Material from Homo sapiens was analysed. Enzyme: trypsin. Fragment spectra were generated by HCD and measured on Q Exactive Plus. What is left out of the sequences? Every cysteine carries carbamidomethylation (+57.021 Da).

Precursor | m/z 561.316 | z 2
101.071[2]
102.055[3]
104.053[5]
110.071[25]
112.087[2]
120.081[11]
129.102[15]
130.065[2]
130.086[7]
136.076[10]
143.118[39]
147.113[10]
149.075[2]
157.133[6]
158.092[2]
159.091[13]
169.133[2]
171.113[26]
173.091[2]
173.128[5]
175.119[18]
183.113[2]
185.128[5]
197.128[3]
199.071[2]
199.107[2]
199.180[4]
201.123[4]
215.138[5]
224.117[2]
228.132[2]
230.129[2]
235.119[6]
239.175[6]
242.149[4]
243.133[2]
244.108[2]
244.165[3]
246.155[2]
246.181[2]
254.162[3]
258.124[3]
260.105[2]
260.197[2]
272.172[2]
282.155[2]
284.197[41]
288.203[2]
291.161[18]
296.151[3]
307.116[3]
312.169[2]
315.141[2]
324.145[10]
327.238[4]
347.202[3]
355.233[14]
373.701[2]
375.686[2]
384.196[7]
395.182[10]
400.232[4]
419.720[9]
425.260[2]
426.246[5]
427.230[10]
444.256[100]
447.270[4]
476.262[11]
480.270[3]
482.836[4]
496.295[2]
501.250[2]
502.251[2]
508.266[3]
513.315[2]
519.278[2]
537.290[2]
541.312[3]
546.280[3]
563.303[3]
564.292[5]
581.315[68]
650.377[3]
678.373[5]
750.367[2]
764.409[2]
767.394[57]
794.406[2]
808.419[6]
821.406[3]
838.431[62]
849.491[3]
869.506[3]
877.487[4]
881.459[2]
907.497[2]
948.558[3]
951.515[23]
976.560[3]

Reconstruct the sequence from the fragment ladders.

The precursor is at m/z 561.316, its charge is 2+, and its neutral mass is 1120.617 Da.

y series, C-terminal residue first, counted from water plus a proton (19.018):
y1 175.119: +156.101 = R
y2 246.155: +71.036 = A
y3 347.202: +101.047 = T
y4 444.256: +97.054 = P
y5 581.315: +137.059 = H
y6 767.394: +186.079 = W
y7 838.431: +71.037 = A
y8 951.515: +113.084 = L/I
Subtracting the last y ion from MH+: 170.11 = a gap consistent with A + V, or G + L/I

In the b series, reading runs from the N-terminus and begins at a proton (1.007):
b2 171.113: +170.106 = a gap consistent with A + V, or G + L/I
b3 284.197: +113.084 = L/I
b4 355.233: +71.036 = A
b5 541.312: +186.079 = W
b6 678.373: +137.061 = H

Putting the steps together: {170.106}LAWHPTAR. This is not a full sequence. I and L are not distinguished.

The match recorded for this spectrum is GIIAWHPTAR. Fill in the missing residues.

The gap of 170.106 is GI, calculated 170.106.
Its calculated mass is 1120.614 Da, and the precursor gives 1120.617.

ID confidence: high
Peak identities: 175.119 [y1], 246.155 [y2], 347.202 [y3], 444.256 [y4], 581.315 [y5], 291.161 [y5++], 767.394 [y6], 384.196 [y6++], 838.431 [y7], 419.720 [y7++], 951.515 [y8], 476.262 [y8++], 171.113 [b2], 284.197 [b3], 355.233 [b4], 541.312 [b5], 678.373 [b6], 158.092 [y1-NH3], 426.246 [y4-H2O], 427.230 [y4-NH3], 563.303 [y5-H2O], 564.292 [y5-NH3], 282.155 [y5-H2O++], 750.367 [y6-NH3], 375.686 [y6-NH3++], 821.406 [y7-NH3], 143.118 [a2], 327.238 [a4], 513.315 [a5], 650.377 [a6], 157.133 [int IA-CO], 173.091 [int TA], 185.128 [int IA], 199.107 [int PT], 230.129 [int AW-CO], 235.119 [int HP], 258.124 [int AW], 296.151 [int WH-CO], 324.145 [int WH], 395.182 [int AWH], 508.266 [int IAWH], 110.071 [imm H], 112.087 [imm R-NH3], 159.091 [imm W]